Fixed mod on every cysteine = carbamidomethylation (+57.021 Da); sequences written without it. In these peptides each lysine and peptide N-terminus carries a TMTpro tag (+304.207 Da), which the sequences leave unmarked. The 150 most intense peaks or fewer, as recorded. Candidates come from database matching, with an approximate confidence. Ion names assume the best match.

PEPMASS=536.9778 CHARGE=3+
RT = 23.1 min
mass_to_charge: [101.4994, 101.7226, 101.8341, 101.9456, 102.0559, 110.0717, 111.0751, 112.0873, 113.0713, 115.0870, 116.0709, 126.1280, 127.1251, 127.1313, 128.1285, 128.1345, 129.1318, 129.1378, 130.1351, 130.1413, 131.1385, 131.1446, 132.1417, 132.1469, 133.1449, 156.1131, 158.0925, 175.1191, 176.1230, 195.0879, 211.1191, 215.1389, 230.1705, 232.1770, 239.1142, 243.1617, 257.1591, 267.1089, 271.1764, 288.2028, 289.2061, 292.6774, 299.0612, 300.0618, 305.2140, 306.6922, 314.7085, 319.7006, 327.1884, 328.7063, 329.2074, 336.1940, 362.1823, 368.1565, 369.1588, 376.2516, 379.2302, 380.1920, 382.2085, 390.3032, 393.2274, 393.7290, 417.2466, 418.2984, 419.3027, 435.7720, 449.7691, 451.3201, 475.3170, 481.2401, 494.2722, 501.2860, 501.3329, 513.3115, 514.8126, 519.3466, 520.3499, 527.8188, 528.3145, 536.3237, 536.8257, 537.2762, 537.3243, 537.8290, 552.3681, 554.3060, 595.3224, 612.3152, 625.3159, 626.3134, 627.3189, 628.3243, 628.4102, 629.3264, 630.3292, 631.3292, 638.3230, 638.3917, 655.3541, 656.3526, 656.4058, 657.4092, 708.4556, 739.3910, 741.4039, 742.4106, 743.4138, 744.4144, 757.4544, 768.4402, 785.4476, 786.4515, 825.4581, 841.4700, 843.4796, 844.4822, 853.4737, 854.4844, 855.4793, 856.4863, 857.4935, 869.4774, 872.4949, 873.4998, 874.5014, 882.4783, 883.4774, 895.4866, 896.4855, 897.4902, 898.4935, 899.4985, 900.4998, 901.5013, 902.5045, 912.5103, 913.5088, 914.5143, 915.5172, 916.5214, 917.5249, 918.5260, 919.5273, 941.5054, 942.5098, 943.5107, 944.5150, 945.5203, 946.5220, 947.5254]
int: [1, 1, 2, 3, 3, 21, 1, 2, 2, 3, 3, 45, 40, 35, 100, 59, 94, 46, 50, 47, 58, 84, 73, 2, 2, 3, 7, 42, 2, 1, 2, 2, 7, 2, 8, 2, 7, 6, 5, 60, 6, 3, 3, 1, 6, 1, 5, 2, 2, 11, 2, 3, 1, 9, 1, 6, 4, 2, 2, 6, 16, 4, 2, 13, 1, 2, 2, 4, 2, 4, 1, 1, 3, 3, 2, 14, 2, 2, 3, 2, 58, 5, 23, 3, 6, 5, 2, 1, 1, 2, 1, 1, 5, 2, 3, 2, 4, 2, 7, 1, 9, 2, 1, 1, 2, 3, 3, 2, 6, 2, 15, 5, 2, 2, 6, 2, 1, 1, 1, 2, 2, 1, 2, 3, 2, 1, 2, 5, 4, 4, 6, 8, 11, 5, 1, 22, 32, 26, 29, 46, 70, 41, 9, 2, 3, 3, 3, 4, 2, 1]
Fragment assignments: y1 +K 451.3201; y2 +T 552.3681; y4 +GV 708.4556; b1 +A 376.2516; b2 +H 513.3115; b2^2 257.1591; b3^2 +A 292.6774; b4^2 +S 336.1940; b4-18^2 327.1884; Imm-E 102.0559; Imm-H 110.0717; whole tag 305.2140; tag reporter 126.1280; tag reporter 127.1251; tag reporter 127.1313; tag reporter 128.1285; tag reporter 128.1345; tag reporter 129.1318; tag reporter 129.1378; tag reporter 130.1351; tag reporter 130.1413; tag reporter 131.1385; tag reporter 131.1446; tag reporter 132.1417; tag reporter 132.1469; tag reporter 133.1449; Imm-H 13C 111.0751
Best match: AHASTEGVTK
Reliability: probable
Modified residues: only the fixed ones
Calculated monoisotopic mass: 1607.9128 Da
Mass error: -0.8 ppm
Share of listed intensity explained: 49%
Bonds covered: 7 of 9
Precursor neutral mass: 1607.912 Da
Residues whose order the peaks leave open: T5-E6, G7-V8

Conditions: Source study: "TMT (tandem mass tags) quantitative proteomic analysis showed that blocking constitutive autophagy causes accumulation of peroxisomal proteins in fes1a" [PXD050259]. The sample was taken from Arabidopsis thaliana. Proteins were digested with trypsin. Mass spectrometer Q Exactive HF, fragmentation HCD.